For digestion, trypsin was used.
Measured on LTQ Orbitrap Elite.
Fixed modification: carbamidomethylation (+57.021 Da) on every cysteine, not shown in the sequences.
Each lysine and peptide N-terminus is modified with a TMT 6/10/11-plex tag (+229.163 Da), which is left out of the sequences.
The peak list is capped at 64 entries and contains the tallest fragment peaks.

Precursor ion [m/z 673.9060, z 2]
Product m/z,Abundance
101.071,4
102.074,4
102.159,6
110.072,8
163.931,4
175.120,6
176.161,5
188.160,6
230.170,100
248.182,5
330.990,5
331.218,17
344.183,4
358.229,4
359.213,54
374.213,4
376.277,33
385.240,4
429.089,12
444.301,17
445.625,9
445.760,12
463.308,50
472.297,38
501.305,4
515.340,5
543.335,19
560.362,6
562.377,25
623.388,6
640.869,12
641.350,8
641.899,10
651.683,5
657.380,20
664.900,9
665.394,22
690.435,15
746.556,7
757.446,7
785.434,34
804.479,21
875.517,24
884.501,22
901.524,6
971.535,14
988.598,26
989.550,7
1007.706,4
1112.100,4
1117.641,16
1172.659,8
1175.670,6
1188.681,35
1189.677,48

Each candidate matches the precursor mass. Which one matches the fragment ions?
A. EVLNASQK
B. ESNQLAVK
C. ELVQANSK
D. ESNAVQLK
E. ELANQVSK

E, that is, ELANQVSK. Per candidate, the matched b and y ions number 4 for A, 4 for B, 8 for C, 4 for D and 14 for E.

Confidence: 99%
Matched peaks: 376.277 [y1 +K]; 463.308 [y2 +S]; 562.377 [y3 +V]; 690.435 [y4 +Q]; 804.479 [y5 +N]; 875.517 [y6 +A]; 988.598 [y7 +L]; 359.213 [b1 +E]; 472.297 [b2 +L]; 543.335 [b3 +A]; 657.380 [b4 +N]; 785.434 [b5 +Q]; 884.501 [b6 +V]; 971.535 [b7 +S]; 331.218 [a1]; 444.301 [a2]; 515.340 [a3]; 757.446 [a5]; 664.900 [parent-H2O²⁺]; 665.394 [parent-NH3²⁺]; 101.071 [Q immonium]; 230.170 [whole tag]